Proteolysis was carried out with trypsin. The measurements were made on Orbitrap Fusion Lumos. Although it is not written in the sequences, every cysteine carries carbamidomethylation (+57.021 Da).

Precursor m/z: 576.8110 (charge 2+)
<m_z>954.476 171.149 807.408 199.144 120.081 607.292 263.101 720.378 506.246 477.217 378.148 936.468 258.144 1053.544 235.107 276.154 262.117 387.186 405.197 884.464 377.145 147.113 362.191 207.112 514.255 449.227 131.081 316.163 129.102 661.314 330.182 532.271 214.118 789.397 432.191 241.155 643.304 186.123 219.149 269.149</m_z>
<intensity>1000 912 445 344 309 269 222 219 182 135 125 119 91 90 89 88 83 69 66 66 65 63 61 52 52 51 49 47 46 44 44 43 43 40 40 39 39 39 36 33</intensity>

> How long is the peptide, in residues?
It has 10 residues.

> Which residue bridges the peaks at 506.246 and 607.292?
Subtraction gives 101.046, which matches the residue mass of threonine (T) (101.048).

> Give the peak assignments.
Imm-F (120.081) | y(1)-H2O (129.102) | y(1) (147.113) | a(2) (171.149) | b(2) (199.144) | internal FS-CO (207.112) | internal FS (235.107) | y(2)-H2O (258.144) | y(2) (276.154) | y(3)-H2O (387.186) | y(3) (405.197) | y(4) (506.246) | y(5) (607.292) | y(6) (720.378) | y(7)-H2O (789.397) | y(7) (807.408) | y(8)-H2O (936.468) | y(8) (954.476) | y(9) (1053.544)

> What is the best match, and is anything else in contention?
VVFSLTTEEK
Posterior probability: 0.99

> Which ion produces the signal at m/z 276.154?
mz=276.154; ion=y(2); description=the last 2 residues (EK), charge 1+

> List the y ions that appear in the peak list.
y1, y2, y3, y4, y5, y6, y7, y8 and y9.

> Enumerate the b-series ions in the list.
b2.